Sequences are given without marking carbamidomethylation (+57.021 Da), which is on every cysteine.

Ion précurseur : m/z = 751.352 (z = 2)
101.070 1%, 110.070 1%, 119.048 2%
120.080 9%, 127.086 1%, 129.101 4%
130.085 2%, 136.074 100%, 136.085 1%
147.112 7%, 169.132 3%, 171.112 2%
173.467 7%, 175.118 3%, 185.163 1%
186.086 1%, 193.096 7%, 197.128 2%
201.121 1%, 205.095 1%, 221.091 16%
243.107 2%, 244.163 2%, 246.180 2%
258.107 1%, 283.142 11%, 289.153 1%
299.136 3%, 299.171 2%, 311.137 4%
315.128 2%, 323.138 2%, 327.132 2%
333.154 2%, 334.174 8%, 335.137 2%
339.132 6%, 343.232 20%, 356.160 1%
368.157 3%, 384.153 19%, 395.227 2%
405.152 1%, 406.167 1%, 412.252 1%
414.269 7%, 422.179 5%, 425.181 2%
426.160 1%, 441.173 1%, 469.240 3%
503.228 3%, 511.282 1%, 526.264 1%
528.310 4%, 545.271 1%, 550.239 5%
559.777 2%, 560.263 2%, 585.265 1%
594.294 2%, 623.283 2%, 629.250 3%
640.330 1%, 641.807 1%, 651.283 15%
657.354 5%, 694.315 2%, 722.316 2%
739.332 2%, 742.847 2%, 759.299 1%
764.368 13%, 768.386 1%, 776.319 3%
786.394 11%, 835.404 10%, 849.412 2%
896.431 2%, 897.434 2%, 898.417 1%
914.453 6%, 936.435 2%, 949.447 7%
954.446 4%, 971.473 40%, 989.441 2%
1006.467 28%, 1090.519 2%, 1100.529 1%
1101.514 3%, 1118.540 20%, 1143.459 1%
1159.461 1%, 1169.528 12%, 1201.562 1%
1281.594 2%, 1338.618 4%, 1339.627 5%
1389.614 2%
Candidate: YGYFGQEENAPVK - 0.99
Molecular formula: C69H96N16O22
Intensity explained: 63%
Bond coverage: 12 of 12
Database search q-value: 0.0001
Protein: N-acylneuraminate cytidylyltransferase B (H4Q32_018702, A0ABQ8LE36)
Protein positions: 25-37
Species: Labeo rohita
Measured neutral mass: 1500.689 Da
Explained peaks: 136.074 is imm. Y, 971.473 is y9, 343.232 is y3, 1118.540 is y10, 384.153 is b3, 221.091 is b2, 283.142 is int(YF-CO), 786.394 is y7, 120.080 is imm. F, 414.269 is y4, 147.112 is y1, 193.096 is a2, 914.453 is y8, 1339.627 is y12 isotope, 657.354 is y6, 528.310 is y5, 954.446 is y9-NH3, 1338.618 is y12, 129.101 is y1-H2O, 311.137 is int(YF), 1101.514 is y10-NH3, 368.157 is int(GYF), 169.132 is int(PV-CO), 333.154 is int(FGQ), 1281.594 is y11, 897.434 is y8-NH3, 197.128 is int(PV), 130.085 is y1-NH3, 559.777 is y10++, 425.181 is int(GYFG), 246.180 is y2, 315.128 is int(GQE), 186.086 is int(GQ), 205.095 is int(FG), 258.107 is int(QE), 1159.461 is b10, 511.282 is y5-NH3, 101.070 is imm. Q, 768.386 is y7-H2O, 640.330 is y6-NH3, 1100.529 is y10-H2O, 356.160 is a3

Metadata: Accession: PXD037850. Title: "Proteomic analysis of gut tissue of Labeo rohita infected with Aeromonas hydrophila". The sample comes from Labeo rohita. SDS lysis, FASP trypsin digestion, C18 tip cleanup; 1 ug peptides on Easy-nLC 1200 with Orbitrap Fusion, 120 min gradient, DDA, label-free quantification. Sample conditions: material: intestine tissue; treatment: vehicle (PBS injection); time: 48 hours post infection. The proteins underwent trypsin digestion. Instrument and fragmentation method: Orbitrap Fusion, HCD.